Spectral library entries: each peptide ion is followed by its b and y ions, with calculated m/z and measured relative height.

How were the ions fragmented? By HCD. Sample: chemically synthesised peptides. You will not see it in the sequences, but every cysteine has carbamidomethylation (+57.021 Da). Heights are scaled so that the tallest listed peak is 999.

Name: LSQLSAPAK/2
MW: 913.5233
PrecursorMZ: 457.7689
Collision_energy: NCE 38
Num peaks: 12
147.1128 250 y(1)
201.1234 90 b(2)
218.1499 140 y(2)
315.2027 999 y(3)
329.1819 70 b(3)
386.2398 200 y(4)
473.2718 260 y(5)
586.3559 200 y(6)
697.3879 110 b(7)
714.4145 50 y(7)
768.4250 10 b(8)
801.4465 110 y(8)

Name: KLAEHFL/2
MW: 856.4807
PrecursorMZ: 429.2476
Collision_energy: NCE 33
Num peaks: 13
132.1019 77 y(1)
242.1863 92 b(2)
279.1703 369 y(2)
290.1661 261 b(5)^2
313.2234 31 b(3)
363.7003 61 b(6)^2
416.2292 507 y(3)
442.2660 169 b(4)
545.2719 123 y(4)
579.3250 999 b(5)
616.3090 507 y(5)
726.3933 46 b(6)
729.3930 369 y(6)

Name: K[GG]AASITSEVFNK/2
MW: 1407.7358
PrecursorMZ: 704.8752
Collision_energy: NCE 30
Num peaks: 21
147.1128 140 y(1)
261.1557 260 y(2)
314.1823 370 b(2)
385.2194 430 b(3)
408.2242 350 y(3)
472.2514 140 b(4)
507.2926 190 y(4)
585.3355 180 b(5)
636.3351 70 y(5)
686.3832 70 b(6)
723.3672 180 y(6)
773.4152 20 b(7)
824.4149 490 y(7)
902.4578 140 b(8)
937.4989 240 y(8)
1001.5262 140 b(9)
1024.5310 569 y(9)
1095.5681 999 y(10)
1148.5946 110 b(10)
1166.6052 280 y(11)
1262.6376 30 b(11)

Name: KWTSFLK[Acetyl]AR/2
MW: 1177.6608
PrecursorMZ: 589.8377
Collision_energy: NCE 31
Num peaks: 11
175.1190 40 y(1)
246.1561 30 y(2)
315.1815 110 b(2)
416.2616 40 y(3)
503.2613 10 b(4)
525.7902 10 y(8)^2
529.3456 100 y(4)
676.4141 110 y(5)
763.4461 330 y(6)
864.4938 999 y(7)
1050.5731 579 y(8)